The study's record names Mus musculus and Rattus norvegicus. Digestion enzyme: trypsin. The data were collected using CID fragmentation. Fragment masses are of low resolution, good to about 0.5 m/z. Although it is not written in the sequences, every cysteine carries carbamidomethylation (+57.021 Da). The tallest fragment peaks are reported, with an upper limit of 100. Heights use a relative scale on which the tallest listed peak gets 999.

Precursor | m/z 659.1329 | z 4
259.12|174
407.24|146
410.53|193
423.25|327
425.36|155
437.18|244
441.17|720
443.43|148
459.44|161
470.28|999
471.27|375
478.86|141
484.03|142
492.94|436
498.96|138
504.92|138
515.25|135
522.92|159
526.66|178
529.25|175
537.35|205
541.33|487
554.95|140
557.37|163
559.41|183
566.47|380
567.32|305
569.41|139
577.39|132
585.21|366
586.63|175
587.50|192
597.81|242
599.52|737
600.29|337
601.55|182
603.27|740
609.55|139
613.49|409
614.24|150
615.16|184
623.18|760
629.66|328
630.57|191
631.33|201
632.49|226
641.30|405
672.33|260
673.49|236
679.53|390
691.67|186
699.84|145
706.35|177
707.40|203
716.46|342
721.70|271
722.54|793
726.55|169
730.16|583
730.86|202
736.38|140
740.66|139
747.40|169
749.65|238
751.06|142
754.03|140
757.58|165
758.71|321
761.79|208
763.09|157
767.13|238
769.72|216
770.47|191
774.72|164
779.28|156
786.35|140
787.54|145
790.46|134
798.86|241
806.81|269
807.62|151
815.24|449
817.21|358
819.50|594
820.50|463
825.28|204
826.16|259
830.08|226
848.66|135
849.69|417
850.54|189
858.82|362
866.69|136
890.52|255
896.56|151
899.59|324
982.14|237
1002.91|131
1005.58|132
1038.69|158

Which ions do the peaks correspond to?
- 470.28: y4
- 541.33: y5
- 672.33: y6
- 819.50: y7
- 1005.58: y9
- 443.43: b8²⁺
- 492.94: b9²⁺
- 566.47: b10²⁺
- 679.53: b12²⁺
- 730.16: b13²⁺
- 758.71: b14²⁺
- 815.24: b15²⁺
- 858.82: b16²⁺
- 471.27: y4 iso1

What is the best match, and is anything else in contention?
EQRVTGTLVFILTGLSVFMAPILK, 0.99

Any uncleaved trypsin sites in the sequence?
1 altogether: after R3.

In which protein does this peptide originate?
Electrogenic sodium bicarbonate cotransporter 1 (Slc4a4, O88343, Mus musculus), residues 875 to 898; it is shared, with other genes numbering 2.

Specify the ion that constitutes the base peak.
mz=470.28; ion=y4; description=the last 4 residues (PILK), charge 1+

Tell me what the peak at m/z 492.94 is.
That's b9²⁺ at m/z 492.94, in other words the first 9 residues (EQRVTGTLV), charge 2+.